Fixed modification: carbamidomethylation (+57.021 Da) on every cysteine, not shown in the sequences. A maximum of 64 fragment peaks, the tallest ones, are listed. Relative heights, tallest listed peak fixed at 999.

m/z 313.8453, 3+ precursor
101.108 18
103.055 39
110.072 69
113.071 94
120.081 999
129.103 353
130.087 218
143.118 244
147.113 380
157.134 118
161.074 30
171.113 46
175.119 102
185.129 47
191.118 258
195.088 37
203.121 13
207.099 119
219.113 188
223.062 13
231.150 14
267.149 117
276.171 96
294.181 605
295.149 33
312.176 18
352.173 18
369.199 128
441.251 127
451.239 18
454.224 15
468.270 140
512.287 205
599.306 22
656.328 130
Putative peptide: GLLGMVGHR
Confidence in the match: very high
Alternatives: none close
Monoisotopic mass: 938.5120 Da
Intensity explained: 19%
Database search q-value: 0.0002
From protein: Small ribosomal subunit protein uS15 (rpsO, S5ZLJ9)
Position in protein: 55-63
Peak annotations:
101.108 18 ?
103.055 39 ?
110.072 69 imm H
113.071 94 ?
120.081 999 ?
129.103 353 ?
130.087 218 ?
143.118 244 a2
147.113 380 ?
157.134 118 ?
161.074 30 ?
171.113 46 b2
175.119 102 y1
185.129 47 ?
191.118 258 ?
195.088 37 ?
203.121 13 ?
207.099 119 ?
219.113 188 ?
223.062 13 ?
231.150 14 ?
267.149 117 ?
276.171 96 ?
294.181 605 ?
295.149 33 y2-NH3
312.176 18 y2
352.173 18 y3-NH3
369.199 128 y3
441.251 127 ?
451.239 18 y4-NH3
454.224 15 ?
468.270 140 y4
512.287 205 ?
599.306 22 y5
656.328 130 y6

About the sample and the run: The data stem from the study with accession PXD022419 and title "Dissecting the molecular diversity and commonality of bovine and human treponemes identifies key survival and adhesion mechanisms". The sample: organism: Treponema pedis; material: cell pellet. The proteins underwent trypsin digestion. The data come from Q Exactive.